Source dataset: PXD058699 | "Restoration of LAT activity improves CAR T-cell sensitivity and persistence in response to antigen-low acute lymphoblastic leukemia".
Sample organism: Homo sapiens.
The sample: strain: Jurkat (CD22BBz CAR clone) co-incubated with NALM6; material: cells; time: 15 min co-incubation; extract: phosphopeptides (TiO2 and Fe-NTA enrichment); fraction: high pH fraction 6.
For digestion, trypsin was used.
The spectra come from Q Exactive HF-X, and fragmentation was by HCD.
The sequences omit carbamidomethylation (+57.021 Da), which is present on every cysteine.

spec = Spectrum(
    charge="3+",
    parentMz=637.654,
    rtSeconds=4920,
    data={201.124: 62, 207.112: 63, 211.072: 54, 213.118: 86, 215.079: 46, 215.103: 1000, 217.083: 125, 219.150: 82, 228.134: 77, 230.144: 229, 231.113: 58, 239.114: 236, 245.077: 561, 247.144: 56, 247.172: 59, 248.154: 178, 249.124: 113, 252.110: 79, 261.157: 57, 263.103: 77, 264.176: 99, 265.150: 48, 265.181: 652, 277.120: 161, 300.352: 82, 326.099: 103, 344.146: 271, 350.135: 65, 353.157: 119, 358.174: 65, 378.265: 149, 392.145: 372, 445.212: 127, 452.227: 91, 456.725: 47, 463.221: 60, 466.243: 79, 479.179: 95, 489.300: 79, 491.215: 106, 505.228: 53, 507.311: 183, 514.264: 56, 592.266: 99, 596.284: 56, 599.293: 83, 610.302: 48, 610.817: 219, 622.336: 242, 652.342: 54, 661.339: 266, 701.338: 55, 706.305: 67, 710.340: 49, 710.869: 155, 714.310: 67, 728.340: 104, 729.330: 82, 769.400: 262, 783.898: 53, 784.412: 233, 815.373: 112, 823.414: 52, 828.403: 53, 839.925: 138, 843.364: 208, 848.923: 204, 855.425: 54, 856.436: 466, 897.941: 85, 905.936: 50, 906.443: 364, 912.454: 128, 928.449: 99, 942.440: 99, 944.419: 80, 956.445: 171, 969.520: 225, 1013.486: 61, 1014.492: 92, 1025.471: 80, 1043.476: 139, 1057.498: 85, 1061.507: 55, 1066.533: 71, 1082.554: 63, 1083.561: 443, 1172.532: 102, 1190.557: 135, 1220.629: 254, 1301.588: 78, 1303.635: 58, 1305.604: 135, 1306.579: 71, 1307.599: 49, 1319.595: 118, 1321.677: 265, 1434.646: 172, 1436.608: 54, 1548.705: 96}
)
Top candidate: VDEFVTHNLSFDEINK[Label:2H(4)] [99%]
PTMs: a SILAC label on K16
Calculated monoisotopic mass: 1909.9360 Da
Backbone bonds with an ion: 14 of 15
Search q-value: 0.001
Protein match: Alcohol dehydrogenase class-3 (ADH5, P11766)
Location: 342-357
Species: Homo sapiens
Measured neutral mass: 1909.940 Da
Peak assignments:
215.103,b2
265.181,y2
245.077,internal DE
856.436,y7
1083.561,y9
392.145,internal DEF
906.443,y15^2+
344.146,b3
661.339,y11^2+
1321.677,y11
769.400,y6
1220.629,y10
622.336,y5
239.114,internal TH
784.412,y13^2+
969.520,y8
610.817,y10^2+
848.923,y14^2+
507.311,y4
248.154,y2-NH3
277.120,internal EF
710.869,y12^2+
378.265,y3
839.925,y14-H2O^2+
217.083,internal DE-CO
353.157,internal THN
249.124,internal EF-CO
815.373,b14-NH3^2+
491.215,b4
942.440,b8
479.179,internal SFDE
452.227,internal VTHN
897.941,y15-NH3^2+
219.150,internal FV-CO
466.243,internal THNL
489.300,y4-H2O
252.110,internal HN
263.103,internal FD
228.134,internal NL
1066.533,y9-NH3
350.135,internal SFD
201.124,internal VT
463.221,a4
247.172,y2-H2O
247.144,internal FV
652.342,y11-H2O^2+
505.228,internal FDEI